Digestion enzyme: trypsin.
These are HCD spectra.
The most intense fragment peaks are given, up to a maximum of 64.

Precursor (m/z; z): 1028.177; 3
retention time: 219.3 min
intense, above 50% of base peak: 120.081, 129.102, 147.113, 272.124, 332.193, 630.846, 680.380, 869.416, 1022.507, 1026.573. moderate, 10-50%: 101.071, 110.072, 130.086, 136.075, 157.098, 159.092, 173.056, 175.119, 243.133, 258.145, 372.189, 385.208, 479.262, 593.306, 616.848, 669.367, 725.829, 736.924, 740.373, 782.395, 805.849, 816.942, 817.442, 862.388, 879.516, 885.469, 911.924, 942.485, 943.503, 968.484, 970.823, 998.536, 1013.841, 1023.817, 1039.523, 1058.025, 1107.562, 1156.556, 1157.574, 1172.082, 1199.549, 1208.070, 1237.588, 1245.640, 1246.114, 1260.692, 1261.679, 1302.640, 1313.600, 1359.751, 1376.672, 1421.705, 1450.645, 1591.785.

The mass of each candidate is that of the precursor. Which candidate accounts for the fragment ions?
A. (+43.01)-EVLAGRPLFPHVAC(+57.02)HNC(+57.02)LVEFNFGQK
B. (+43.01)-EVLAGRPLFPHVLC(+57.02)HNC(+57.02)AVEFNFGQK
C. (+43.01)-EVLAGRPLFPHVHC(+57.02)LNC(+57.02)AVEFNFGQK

Final answer: B, (+43.01)-EVLAGRPLFPHVLC(+57.02)HNC(+57.02)AVEFNFGQK. How many b and y ions does each candidate match? 23 for A, 33 for B and 29 for C.

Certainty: very strong, 99%
Peak labels: y1 (147.113), y3 (332.193), y4 (479.262), y5 (593.306), y6 (740.373), y7 (869.416), y8 (968.484), y9 (1039.523), y10 (1199.549), y11 (1313.600), y12 (1450.645), y12 2+ (725.829), y13 2+ (805.849), y14 2+ (862.388), y15 2+ (911.924), y25 3+ (970.823), b1 (173.056), b2 (272.124), b3 (385.208), b6 (669.367), b9 (1026.573), b11 (1260.692), b11 2+ (630.846), b12 (1359.751), b12 2+ (680.380), b13 2+ (736.924), b14 2+ (816.942), b15 2+ (885.469), b16 2+ (942.485), b17 2+ (1022.507), b18 2+ (1058.025), b19 2+ (1107.562), b20 2+ (1172.082), b22 2+ (1302.640), y1-H2O (129.102), y1-NH3 (130.086), y2-NH3 (258.145), immonium Q (101.071), immonium H (110.072), immonium F (120.081), b14 2+ isotope (817.442)